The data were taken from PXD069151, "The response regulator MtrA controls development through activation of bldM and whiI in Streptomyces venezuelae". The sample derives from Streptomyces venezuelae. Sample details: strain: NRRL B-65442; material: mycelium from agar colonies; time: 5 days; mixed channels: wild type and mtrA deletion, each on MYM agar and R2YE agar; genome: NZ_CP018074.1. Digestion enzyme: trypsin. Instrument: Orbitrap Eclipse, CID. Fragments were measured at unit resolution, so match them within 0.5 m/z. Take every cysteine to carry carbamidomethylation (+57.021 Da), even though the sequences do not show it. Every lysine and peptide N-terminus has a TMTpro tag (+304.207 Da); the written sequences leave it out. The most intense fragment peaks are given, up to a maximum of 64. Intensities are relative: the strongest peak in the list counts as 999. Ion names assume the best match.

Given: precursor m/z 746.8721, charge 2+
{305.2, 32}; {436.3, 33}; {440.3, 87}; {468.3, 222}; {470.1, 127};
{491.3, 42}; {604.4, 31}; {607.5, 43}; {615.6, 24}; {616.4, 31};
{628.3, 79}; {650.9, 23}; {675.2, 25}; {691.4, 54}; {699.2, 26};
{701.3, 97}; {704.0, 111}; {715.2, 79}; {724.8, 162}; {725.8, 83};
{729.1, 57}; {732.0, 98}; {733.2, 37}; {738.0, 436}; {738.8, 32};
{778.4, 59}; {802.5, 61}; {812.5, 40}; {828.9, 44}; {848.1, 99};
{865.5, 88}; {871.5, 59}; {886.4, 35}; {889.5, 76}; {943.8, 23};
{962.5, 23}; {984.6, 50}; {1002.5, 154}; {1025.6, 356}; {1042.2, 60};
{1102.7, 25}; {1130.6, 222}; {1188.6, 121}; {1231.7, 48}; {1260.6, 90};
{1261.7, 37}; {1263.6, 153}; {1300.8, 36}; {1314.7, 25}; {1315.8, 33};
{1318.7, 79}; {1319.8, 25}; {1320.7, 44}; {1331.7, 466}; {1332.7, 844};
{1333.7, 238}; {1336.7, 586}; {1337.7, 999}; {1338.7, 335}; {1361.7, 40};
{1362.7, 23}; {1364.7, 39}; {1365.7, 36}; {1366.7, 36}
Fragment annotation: 440.3 (a1), 468.3 (b1), 491.3 (y4), 604.4 (y5), 628.3 (b2), 691.4 (y6), 738.0 (precursor-18^2), 778.4 (y7), 802.5 (b4), 865.5 (y8), 871.5 (b5-18), 889.5 (b5), 984.6 (b6-18), 1002.5 (b6), 1025.6 (y9), 1130.6 (b7), 1231.7 (b8), 1300.8 (b9-18), 1318.7 (b9), 1319.8 (b9 isotope)
Peptide: YCSSSLQTSR (confidence 99%)
PTMs: only the fixed ones | Molecular formula: C55[13C]7H102N16[15N]2O22S | Matched intensity: 29% | Bonds covered: 9 of 9 | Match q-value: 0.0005 | Stretches of unproven order: none